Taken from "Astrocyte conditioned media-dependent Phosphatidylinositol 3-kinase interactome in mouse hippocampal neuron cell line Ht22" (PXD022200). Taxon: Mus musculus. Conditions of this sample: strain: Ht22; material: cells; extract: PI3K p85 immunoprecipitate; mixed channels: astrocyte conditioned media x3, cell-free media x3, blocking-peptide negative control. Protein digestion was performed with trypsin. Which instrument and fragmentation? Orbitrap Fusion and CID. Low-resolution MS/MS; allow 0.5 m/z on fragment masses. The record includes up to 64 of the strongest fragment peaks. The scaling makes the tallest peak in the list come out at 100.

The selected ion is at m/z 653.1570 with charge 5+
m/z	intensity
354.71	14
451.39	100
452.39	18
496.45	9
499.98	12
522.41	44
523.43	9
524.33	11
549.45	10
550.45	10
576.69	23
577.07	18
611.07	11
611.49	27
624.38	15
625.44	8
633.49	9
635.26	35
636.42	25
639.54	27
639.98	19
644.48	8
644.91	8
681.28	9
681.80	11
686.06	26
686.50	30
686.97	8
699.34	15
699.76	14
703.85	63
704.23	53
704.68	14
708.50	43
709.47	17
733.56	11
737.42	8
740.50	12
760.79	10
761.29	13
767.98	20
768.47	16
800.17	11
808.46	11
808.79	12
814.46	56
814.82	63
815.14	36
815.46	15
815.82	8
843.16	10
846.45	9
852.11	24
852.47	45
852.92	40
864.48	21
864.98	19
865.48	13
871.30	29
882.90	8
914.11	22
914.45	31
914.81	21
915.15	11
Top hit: [iTRAQ8plex]-N[Deamidated]GFIQSLK[iTRAQ8plex]DDPSQSTNVLGEAK[iTRAQ8plex] [85%]
Modified residues: an iTRAQ 8-plex tag on the N-terminus, deamidation on N1, an iTRAQ 8-plex tag on K8 and an iTRAQ 8-plex tag on K22
Molecular formula: C121[13C]21H233N36[15N]3O47
Bonds covered: 7 of 21
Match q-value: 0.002
Protein: Immunoglobulin G-binding protein A (spa, P38507)
Taxon: Staphylococcus aureus
Neutral mass: 3260.749 Da
Stretches of unproven order: N1-F3, Q5-K8, P11-L18, G19-E20
Interpreted peaks: y1 (451.39), y1+i (452.39), y2 (522.41), y2+i (523.43), b3 (624.38), b3+i (625.44), y4 (708.50), y4+i (709.47), b4 (737.42), y12^2 (767.98), y14^2 (882.90)